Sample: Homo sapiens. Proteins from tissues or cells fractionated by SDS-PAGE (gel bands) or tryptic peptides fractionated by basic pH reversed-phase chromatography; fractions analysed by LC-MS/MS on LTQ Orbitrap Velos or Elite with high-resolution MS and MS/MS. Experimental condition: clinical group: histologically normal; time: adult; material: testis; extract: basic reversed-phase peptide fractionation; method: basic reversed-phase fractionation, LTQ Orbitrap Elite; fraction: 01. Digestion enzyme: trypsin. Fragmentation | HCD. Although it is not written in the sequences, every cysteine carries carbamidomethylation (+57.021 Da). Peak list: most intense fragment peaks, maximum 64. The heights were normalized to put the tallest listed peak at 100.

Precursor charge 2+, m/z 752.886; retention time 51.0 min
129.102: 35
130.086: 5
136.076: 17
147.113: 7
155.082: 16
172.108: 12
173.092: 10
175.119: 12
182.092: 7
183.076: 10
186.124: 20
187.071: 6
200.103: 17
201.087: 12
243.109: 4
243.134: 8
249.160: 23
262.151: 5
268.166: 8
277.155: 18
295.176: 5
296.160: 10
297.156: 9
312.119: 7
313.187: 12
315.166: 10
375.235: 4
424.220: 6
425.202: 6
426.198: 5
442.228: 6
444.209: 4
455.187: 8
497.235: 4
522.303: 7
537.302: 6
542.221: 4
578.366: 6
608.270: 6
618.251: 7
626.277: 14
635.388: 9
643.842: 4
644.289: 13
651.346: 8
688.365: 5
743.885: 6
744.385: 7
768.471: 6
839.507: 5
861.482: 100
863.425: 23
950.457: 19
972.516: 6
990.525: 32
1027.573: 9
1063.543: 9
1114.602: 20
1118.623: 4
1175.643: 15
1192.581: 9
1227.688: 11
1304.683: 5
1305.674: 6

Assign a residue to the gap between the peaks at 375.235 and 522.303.
The match is phenylalanine (F): gap 147.068, residue mass 147.068.

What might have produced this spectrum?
{"EAEGKEPELFLSR": "99%"}

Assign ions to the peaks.
175.119	y1 +R
262.151	y2 +S
375.235	y3 +L
522.303	y4 +F
635.388	y5 +L
861.482	y7 +PE
990.525	y8 +E
1118.623	y9 +K
1175.643	y10 +G
1304.683	y11 +E
688.365	y12²⁺ +A
201.087	b2 +EA
644.289	b6
972.516	y8-H2O
643.842	y11-H2O²⁺
183.076	b2-H2O
312.119	b3-H2O
497.235	b5-H2O
626.277	b6-H2O
173.092	a2
743.885	precursor-H2O²⁺
186.124	internal GK
187.071	internal EG
243.134	internal EL
297.156	internal EGK-H2O
315.166	internal EGK
444.209	internal EGKE
744.385	precursor-H2O²⁺+i
Apparently also in the isolation window: IYISGMAPRPSLAK/2 at m/z 752.42, with y1 147.113, b2 277.155, y7 768.471, y8 839.507, y10 1027.573, y11 1114.602, y12 1227.688